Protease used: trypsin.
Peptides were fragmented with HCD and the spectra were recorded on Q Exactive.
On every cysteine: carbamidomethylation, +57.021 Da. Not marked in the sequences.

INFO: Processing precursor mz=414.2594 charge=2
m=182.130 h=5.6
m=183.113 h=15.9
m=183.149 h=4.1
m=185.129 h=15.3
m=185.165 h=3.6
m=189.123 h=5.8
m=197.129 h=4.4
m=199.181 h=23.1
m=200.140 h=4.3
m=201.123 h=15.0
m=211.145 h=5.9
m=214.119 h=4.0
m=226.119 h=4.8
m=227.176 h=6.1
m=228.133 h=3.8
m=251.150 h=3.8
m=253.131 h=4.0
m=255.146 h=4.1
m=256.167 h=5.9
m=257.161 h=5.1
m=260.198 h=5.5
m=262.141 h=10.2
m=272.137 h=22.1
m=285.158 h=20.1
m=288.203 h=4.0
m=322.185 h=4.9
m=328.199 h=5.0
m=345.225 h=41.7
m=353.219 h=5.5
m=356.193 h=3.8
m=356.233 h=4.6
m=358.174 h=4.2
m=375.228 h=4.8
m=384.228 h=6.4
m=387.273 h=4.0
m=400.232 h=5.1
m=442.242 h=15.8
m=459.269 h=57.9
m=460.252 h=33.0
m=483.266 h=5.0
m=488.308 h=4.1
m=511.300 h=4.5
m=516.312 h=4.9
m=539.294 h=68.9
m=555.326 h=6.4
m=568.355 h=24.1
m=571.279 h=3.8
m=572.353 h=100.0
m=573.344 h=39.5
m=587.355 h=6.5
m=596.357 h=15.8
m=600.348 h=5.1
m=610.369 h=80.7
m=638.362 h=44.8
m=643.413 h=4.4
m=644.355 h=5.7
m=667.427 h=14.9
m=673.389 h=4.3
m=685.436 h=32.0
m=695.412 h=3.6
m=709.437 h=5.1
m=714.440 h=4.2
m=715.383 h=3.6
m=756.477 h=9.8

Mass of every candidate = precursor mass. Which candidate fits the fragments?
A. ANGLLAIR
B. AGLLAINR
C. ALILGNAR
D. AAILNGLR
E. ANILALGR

D fits best.

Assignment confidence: 99%
Labelled peaks: y5 572.353, y4 459.269, y3 345.225, y6 685.436, LNG internal 285.158, y4-NH3 442.242, y7 756.477, y5-NH3 555.326, b3 256.167, y3-NH3 328.199, y2 288.203